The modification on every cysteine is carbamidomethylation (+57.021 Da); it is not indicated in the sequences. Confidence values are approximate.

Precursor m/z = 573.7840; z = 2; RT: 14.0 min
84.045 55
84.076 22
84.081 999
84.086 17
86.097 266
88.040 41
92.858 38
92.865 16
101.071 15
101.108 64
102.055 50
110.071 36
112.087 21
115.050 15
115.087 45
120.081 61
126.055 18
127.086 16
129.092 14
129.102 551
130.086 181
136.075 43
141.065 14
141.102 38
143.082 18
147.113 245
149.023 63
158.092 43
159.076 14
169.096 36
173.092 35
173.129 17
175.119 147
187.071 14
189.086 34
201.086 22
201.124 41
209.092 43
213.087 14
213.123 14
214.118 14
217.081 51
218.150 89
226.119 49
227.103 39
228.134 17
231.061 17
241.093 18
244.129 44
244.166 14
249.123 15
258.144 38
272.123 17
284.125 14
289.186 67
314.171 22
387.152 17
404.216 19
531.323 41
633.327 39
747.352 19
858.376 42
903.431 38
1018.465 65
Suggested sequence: KDGVDLDDAAK
Est. probability: 0.99
Chemical formula: C47H79N13O20
Monoisotopic mass: 1145.5564 Da
Precursor mass error: -2.6 ppm
Bond coverage: 7 of 10
Observed mass: 1145.553 Da
Labelled peaks:
84.081 imm K-NH3
129.102 y1-H2O
86.097 imm L/I
147.113 y1
130.086 y1-NH3
218.150 y2
289.186 y3
1018.465 y10
101.108 a1
226.119 b2-H2O
244.129 b2
858.376 b8
201.124 y2-NH3
88.040 imm D
227.103 b2-NH3
903.431 y9
404.216 y4
747.352 y7
387.152 int(DGVD)
272.123 int(DGV)
249.123 b5-H2O++
284.125 b3-NH3

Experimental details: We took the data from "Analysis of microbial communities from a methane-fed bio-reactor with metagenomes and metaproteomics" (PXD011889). The sample: organism: bioreactor microbial community (Methylocystis, Pseudoxanthomonas, Meiothermus); treatment: methane with selenate as electron acceptor. Protein digestion was performed with trypsin. Which instrument and fragmentation? Q Exactive Plus and HCD.